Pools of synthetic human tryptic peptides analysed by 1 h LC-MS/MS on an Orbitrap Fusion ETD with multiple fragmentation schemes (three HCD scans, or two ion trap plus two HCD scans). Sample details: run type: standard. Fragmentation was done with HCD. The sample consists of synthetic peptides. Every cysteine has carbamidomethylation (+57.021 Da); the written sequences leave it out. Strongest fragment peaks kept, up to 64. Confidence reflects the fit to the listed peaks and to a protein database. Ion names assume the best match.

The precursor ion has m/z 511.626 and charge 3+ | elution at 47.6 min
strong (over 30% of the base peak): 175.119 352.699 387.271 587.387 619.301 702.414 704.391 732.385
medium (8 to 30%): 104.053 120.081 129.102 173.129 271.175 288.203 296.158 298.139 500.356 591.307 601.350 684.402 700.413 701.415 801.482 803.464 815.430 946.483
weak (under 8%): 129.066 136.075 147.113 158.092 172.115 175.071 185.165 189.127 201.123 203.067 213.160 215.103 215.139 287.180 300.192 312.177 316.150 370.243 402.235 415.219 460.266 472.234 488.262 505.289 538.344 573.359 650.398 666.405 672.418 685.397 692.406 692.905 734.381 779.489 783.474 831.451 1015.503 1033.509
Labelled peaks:
mz,ion
175.119,y1 +R
288.203,y2 +L
387.271,y3 +V
500.356,y4 +L
587.387,y5 +S
702.414,y6 +D
801.482,y7 +V
701.415,y12²⁺
472.234,b4
619.301,b5 +F
732.385,b6 +L
831.451,b7 +V
946.483,b8 +D
1033.509,b9 +S
158.092,y1-NH3
271.175,y2-NH3
370.243,y3-NH3
684.402,y6-H2O
783.474,y7-H2O
692.406,y12-H2O²⁺
692.905,y12-NH3²⁺
1015.503,b9-H2O
591.307,a5
704.391,a6
803.464,a7
173.129,SL-CO internal
175.071,DS-CO internal
185.165,LV-CO internal
201.123,SL internal
203.067,DS internal
213.160,LV internal
215.103,VD internal
298.139,DSL-H2O internal
300.192,SLV internal
316.150,DSL internal
415.219,LVDS internal
488.262,PRSF internal
700.413,PRSFLV internal
104.053,immonium M
120.081,immonium F
Candidates, best first: {"MPRSFLVDSLVLR": "99%"}
Modified residues: none | Bond coverage: 10 of 12 | Residues whose order the peaks leave open: P2-S4